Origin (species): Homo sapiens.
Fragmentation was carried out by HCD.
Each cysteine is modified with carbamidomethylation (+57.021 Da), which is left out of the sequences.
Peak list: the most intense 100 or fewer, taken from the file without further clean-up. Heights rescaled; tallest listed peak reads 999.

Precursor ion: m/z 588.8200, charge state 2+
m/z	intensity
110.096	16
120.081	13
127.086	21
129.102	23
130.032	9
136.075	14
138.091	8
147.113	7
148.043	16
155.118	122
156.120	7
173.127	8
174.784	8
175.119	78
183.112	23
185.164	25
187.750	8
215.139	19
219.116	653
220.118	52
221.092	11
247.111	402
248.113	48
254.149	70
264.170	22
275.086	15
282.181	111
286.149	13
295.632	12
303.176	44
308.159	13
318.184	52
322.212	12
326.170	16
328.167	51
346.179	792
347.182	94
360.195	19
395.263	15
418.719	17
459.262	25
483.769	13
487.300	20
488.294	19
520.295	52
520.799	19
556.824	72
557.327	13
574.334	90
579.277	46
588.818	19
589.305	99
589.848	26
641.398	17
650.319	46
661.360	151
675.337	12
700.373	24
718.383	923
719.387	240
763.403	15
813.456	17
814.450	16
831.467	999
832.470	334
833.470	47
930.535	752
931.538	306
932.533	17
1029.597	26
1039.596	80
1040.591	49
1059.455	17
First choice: M[Oxidation]VVLGSSALQR [90%]
Molecular formula: C49H89N15O16S | Monoisotopic mass: 1175.6332 Da | Precursor error: -6.6 ppm | Share of listed intensity explained: 86% | Bonds covered: 9 of 10 | Protein's organism: Homo sapiens | Order not fixed by the main ion series: A8-L9
Annotation: y1 (175.119); y2 (303.176); y4 (487.300); y5 (574.334); y6 (661.360); y7 (718.383); y8 (831.467); y9 (930.535); y10 (1029.597); b2 (247.111); b3 (346.179); b4 (459.262); y2-NH3 (286.149); y7-H2O (700.373); y8-H2O (813.456); b2-CH4SO (183.112); b3-CH4SO (282.181); b3-H2O (328.167); b4-CH4SO (395.263); a2 (219.116); a3 (318.184); precursor-CH4SO^2+ (556.824); precursor^2+ (588.818); a2 13C (220.118); b2 13C (248.113); b3 13C (347.182); precursor-CH4SO^2+ 13C (557.327); y7 13C (719.387); y8 13C (832.470); y8 13C2 (833.470); y9 13C (931.538); y9 13C2 (932.533)